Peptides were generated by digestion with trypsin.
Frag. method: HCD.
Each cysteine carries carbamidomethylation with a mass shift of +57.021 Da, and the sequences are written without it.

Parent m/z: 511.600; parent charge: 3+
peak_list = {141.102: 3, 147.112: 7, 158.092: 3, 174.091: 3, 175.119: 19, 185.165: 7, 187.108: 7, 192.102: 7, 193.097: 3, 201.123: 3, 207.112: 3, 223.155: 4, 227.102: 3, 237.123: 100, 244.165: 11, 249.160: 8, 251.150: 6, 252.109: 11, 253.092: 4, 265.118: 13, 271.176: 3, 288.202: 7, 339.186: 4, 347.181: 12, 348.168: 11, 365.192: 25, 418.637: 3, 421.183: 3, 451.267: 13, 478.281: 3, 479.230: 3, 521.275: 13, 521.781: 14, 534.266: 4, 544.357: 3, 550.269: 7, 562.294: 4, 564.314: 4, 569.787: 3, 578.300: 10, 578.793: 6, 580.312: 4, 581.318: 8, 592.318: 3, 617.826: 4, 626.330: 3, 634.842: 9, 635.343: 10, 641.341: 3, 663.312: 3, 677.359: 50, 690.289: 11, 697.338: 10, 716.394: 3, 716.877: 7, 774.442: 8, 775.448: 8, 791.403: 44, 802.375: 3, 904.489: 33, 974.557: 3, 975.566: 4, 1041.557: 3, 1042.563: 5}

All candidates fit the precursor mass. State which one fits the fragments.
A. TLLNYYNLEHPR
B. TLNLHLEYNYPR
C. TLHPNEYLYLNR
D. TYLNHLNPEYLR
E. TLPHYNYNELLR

Answer: D

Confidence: confident
Identified fragments: 237.123 (a2), 677.359 (y5), 791.403 (y6), 904.489 (y7), 365.192 (LNH internal), 175.119 (y1), 521.781 (y8^2 13C), 521.275 (y8^2), 265.118 (b2), 451.267 (y3), 252.109 (NH internal), 635.343 (y10^2 13C), 578.300 (y9^2), 634.842 (y10^2), 288.202 (y2), 251.150 (HL internal), 580.312 (y4), 223.155 (HL-CO internal), 339.186 (y5^2), 562.294 (y4-H2O), 569.787 (y9-NH3^2), 478.281 (LNHL internal), 271.176 (y2-NH3), 227.102 (PE internal), 1041.557 (y8), 626.330 (y10-NH3^2), 158.092 (y1-NH3)